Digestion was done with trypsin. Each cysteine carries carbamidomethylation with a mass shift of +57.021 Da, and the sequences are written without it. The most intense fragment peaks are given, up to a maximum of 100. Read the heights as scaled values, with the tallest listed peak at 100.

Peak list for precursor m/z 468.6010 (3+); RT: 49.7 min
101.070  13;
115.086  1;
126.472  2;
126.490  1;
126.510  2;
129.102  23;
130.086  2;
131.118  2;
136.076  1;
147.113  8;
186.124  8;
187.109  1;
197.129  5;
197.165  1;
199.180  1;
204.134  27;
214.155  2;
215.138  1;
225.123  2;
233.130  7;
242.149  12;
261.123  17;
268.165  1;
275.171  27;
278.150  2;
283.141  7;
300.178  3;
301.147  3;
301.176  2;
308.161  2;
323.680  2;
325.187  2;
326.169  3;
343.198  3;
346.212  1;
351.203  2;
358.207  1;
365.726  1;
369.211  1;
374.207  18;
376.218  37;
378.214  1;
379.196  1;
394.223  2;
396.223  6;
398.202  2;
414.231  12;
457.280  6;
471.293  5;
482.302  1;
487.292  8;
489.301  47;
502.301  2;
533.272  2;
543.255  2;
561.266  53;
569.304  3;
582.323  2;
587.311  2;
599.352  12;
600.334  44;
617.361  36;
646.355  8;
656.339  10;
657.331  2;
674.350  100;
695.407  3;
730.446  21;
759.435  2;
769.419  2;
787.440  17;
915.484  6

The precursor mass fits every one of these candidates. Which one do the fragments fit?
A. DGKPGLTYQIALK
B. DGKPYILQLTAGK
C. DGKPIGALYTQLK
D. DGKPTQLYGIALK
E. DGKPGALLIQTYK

B
b and y ion matches: 3 for A, 15 for B, 5 for C, 3 for D and 3 for E.

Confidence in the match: 99%
What each peak is:
y1: 147.113
y2: 204.134
y3: 275.171
y4: 376.218
y5: 489.301
y6: 617.361
y7: 730.446
y7²⁺: 365.726
b3: 301.147
b4: 398.202
b5: 561.266
b6: 674.350
b7: 787.440
b7²⁺: 394.223
b8: 915.484
y1-H2O: 129.102
y1-NH3: 130.086
y2-H2O: 186.124
y2-NH3: 187.109
y4-H2O: 358.207
y5-H2O: 471.293
y6-H2O: 599.352
y6-NH3: 600.334
y6-H2O²⁺: 300.178
b3-H2O: 283.141
b5-H2O: 543.255
b6-H2O: 656.339
b7-H2O: 769.419
a5: 533.272
a6: 646.355
a7: 759.435
int(LT-H2O): 197.129
int(LQ-CO): 214.155
int(LT): 215.138
int(PY-CO): 233.130
int(LQ): 242.149
int(PY): 261.123
int(QLT-H2O): 325.187
int(QLT): 343.198
int(PYI): 374.207
int(QLTA): 414.231
int(PYIL): 487.292
int(KPYI): 502.301
imm Q: 101.070
imm Y: 136.076